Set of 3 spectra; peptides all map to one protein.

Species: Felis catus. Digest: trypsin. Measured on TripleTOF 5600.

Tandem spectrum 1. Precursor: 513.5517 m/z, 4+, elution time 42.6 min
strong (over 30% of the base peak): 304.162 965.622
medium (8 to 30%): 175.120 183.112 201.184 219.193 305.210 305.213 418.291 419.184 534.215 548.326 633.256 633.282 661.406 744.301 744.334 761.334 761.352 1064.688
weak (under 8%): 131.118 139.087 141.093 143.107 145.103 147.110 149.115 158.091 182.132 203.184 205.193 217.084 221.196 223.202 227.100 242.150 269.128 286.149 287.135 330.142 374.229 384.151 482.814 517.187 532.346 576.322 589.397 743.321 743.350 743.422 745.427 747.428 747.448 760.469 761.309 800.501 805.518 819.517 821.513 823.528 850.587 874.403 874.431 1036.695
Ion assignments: 158.091 is y1-NH3+, 175.120 is y1+, 242.150 is internal-LQ, 286.149 is y2-H2O+, 287.135 is y2-NH3+, 304.162 is y2+, 305.213 is intact tag, 418.291 is b1+, 419.184 is y3+, 517.187 is y4-NH3+, 534.215 is y4+, 589.397 is b5++, 633.282 is y5+, 743.321 is y6-H2O+, 744.301 is y6-NH3+, 761.334 is y6+, 850.587 is b2+, 874.431 is y7+, 965.622 is b3+, 1036.695 is a4+, 1064.688 is b4+
Best hit: [iTRAQ8plex]-LK[iTRAQ8plex]DVLLQVDDER
Confidence: confident, 99%
Alternatives: -

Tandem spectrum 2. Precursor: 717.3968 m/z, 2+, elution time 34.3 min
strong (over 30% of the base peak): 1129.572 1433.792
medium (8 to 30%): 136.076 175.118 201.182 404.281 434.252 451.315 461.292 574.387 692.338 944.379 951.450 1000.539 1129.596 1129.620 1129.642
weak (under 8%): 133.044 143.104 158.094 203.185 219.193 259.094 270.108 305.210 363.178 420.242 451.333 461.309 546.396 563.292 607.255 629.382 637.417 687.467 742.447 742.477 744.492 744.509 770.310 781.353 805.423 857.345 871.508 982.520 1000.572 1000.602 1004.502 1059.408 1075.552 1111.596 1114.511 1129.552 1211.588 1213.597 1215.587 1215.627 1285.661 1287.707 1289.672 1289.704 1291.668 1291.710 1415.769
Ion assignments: 158.094 is y1-NH3+, 175.118 is y1+, 305.210 is intact tag, 434.252 is b1+, 563.292 is b2+, 629.382 is y6+, 692.338 is b3+, 742.447 is y7+, 805.423 is b4+, 871.508 is y8+, 982.520 is y9-H2O+, 1000.539 is y9+, 1004.502 is b6+, 1075.552 is b7+, 1433.792 is precursor+
Best hit: [iTRAQ8plex]-EEELQAALAR
Confidence: confident, 99%
Alternatives: -
Probably co-isolated: [iTRAQ8plex]-VGLIGSC[Carbamidomethyl]TNSSYEDMGR (3+), giving 363.178 is y3+, 574.387 is b3+, 687.467 is b4+, 744.492 is b5+, 770.310 is y6+, 857.345 is y7+, 944.379 is y8+

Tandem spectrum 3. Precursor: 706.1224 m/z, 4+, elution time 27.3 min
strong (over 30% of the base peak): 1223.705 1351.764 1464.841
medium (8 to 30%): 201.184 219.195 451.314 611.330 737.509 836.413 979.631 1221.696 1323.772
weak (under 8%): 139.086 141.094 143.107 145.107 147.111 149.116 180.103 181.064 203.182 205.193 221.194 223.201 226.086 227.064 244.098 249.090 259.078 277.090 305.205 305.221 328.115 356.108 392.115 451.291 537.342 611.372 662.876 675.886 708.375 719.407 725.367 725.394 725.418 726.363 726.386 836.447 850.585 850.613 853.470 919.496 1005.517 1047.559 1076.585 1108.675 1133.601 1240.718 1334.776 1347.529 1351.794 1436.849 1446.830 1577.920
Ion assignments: 451.314 is y1+, 725.394 is y3+, 737.509 is b1+, 836.413 is y4-NH3+, 850.585 is b2+, 979.631 is b3+, 1108.675 is b4+, 1223.705 is b5+, 1323.772 is a6+, 1351.764 is b6+, 1436.849 is a7+, 1446.830 is b7-H2O+, 1464.841 is b7+, 1577.920 is b8+
Best hit: [iTRAQ8plex]-K[iTRAQ8plex]LEEDQIIM[Oxidation]EDQNC[Carbamidomethyl]K[iTRAQ8plex]
Confidence: confident, 99%
Alternatives: -

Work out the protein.
Myosin-9 (MYH9, A0ABI7YXZ1).